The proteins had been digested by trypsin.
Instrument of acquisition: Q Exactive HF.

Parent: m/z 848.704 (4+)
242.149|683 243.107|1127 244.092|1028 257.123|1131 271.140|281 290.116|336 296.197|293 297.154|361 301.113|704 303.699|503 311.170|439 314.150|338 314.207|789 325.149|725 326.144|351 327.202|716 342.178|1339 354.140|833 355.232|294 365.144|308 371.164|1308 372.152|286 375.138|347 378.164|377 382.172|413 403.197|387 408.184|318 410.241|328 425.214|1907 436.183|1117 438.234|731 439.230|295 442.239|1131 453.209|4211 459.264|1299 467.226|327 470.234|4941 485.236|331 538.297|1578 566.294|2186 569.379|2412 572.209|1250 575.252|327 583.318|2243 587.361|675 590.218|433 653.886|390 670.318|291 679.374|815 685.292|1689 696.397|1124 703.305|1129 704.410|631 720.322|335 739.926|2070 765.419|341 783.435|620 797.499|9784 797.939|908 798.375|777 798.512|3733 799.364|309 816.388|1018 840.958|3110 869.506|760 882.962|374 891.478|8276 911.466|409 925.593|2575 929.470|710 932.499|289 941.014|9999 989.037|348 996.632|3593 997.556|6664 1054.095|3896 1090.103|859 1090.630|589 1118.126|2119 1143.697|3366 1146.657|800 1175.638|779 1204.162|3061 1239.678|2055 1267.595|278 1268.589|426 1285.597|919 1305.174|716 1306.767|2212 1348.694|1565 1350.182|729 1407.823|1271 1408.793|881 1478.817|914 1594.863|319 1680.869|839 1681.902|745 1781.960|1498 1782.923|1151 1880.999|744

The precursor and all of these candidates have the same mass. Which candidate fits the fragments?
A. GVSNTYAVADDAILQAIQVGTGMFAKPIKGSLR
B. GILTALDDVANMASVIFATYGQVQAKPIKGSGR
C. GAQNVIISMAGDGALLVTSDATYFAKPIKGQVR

The answer is C, GAQNVIISMAGDGALLVTSDATYFAKPIKGQVR.

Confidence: confident, 99%
Peaks accounted for:
941.014	y17²⁺
797.499	y7
891.478	y16²⁺
997.556	y18²⁺
470.234	b5
453.209	b5-NH3
1054.095	y19²⁺
996.632	y9
1143.697	y10
840.958	y15²⁺
1204.162	y23²⁺
925.593	y8
583.318	b6
1306.767	y11
566.294	b6-NH3
1118.126	y21²⁺
739.926	y13²⁺
1239.678	y24²⁺
1348.694	y26²⁺
1781.960	y16
342.178	QNV internal
371.164	b4
459.264	y4
1407.823	y12
442.239	y4-NH3
257.123	b3
243.107	QN internal
696.397	b7
244.092	AGD internal
1285.597	b14
354.140	b4-NH3
679.374	b7-NH3
314.207	IIS internal
1175.638	y22²⁺
1880.999	y17
327.202	NVI internal
1305.174	y25²⁺
301.113	AGDG internal
242.149	GAL internal
587.361	y5
704.410	y12²⁺
783.435	b8
1268.589	b14-NH3
382.172	YFA internal
653.886	y11²⁺
403.197	ISMA internal
882.962	y16-NH3²⁺
989.037	y18-NH3²⁺
765.419	b8-H2O
290.116	SMA internal
355.232	GALL internal
296.197	IIS-H2O internal
932.499	y17-NH3²⁺
1267.595	b14-H2O